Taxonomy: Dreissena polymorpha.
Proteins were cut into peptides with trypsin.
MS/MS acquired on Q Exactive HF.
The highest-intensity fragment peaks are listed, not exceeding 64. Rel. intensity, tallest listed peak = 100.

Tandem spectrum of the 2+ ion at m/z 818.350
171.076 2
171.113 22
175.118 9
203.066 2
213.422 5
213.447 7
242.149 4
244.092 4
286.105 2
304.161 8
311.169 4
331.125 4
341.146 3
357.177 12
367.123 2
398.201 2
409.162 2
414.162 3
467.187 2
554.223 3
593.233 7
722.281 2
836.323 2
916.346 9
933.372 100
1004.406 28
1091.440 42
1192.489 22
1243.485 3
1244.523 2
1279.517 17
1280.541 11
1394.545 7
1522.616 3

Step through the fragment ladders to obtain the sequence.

The precursor is at m/z 818.350, its charge is 2+, and its neutral mass is 1634.685 Da.

y ions, from the C-terminus, starting at water plus a proton (19.018):
y1 175.118: +156.100 = R
y2 304.161: +129.043 = E
y4 593.233: +289.072 = tentatively C(+57.02) + E, order unknown
y5 722.281: +129.048 = E
y6 836.323: +114.042 = N
y7 933.372: +97.049 = P
y8 1004.406: +71.034 = A
y9 1091.440: +87.034 = S
y10 1192.489: +101.049 = T
y11 1279.517: +87.028 = S
y12 1394.545: +115.028 = D
y? 1522.616: +128.071 = tentatively Q, or A + G, order unknown
Gap between the last y ion and the whole peptide (MH+): 113.08 = L/I

b series (read from the N-terminus; start 1.007, a proton):
b2 171.113: +170.106 = tentatively A + V, or G + L/I, order unknown
b3 242.149: +71.036 = A
b4 357.177: +115.028 = D

The complement of y 1522.616 lies 57.03 from b 171.113: G

From these steps alone: LGADSTSAPNE{289.072}ER. L stands for leucine or isoleucine, which have the same mass.

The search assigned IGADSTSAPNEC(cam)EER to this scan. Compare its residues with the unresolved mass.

- C(cam)E: calculated 289.073, observed 289.072
Calculated mass 1634.684 Da; observed 1634.685 Da.

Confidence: 99%
Explained peaks: 171.113 is b2+, 175.118 is y1+, 203.066 is internal DS, 242.149 is b3+, 244.092 is internal NE, 304.161 is y2+, 331.125 is internal GADS, 341.146 is internal PNE, 357.177 is b4+, 467.187 is y7++, 593.233 is y4+, 722.281 is y5+, 836.323 is y6+, 916.346 is y7-NH3+, 933.372 is y7+, 1004.406 is y8+, 1091.440 is y9+, 1192.489 is y10+, 1279.517 is y11+, 1394.545 is y12+, 1522.616 is y14+